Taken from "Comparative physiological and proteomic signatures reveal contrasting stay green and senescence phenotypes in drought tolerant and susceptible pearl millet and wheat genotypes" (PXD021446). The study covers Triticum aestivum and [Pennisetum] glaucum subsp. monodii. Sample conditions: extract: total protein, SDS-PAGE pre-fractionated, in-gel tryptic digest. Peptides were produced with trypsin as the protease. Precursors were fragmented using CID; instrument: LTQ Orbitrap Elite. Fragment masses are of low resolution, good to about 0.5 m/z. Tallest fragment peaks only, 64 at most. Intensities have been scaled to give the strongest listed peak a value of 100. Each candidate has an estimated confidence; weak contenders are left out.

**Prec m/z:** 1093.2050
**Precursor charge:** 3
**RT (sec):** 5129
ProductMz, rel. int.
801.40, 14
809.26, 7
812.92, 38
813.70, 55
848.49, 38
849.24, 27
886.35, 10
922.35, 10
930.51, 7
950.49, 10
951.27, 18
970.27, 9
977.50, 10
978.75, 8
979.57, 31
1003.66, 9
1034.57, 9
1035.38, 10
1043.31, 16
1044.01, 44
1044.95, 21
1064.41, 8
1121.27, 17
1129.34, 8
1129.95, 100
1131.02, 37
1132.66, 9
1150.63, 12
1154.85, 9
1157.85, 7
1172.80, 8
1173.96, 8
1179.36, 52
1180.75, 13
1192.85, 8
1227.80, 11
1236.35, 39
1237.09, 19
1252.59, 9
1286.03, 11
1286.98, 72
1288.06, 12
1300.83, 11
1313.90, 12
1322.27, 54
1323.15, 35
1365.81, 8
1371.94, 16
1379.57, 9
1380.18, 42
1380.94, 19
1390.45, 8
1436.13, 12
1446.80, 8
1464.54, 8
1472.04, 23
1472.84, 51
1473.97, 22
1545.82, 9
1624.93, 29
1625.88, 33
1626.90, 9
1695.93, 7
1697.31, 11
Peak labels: 801.40 = y(7) | 1172.80 = y(10) | 1300.83 = y(11) | 1624.93 = y(14) | 812.92 = y(14)^2 | 1695.93 = y(15) | 848.49 = y(15)^2 | 922.35 = y(16)^2 | 950.49 = y(17)^2 | 1044.01 = y(19)^2 | 1129.95 = y(21)^2 | 1179.36 = y(22)^2 | 1236.35 = y(23)^2 | 1286.98 = y(24)^2 | 1322.27 = y(25)^2 | 1379.57 = y(26)^2 or b(26)-H2O^2 | 1625.88 = y(14)+i
Best match: K[+43.0058]YGQDATNVGDEGGFAPNIQENKEGLELLK
Estimated confidence: 75%
Competing matches: [+43.0058]-KYGQDATNVGDEGGFAPNIQENKEGLELLK (prob. 10%)
Measured neutral mass: 3276.593 Da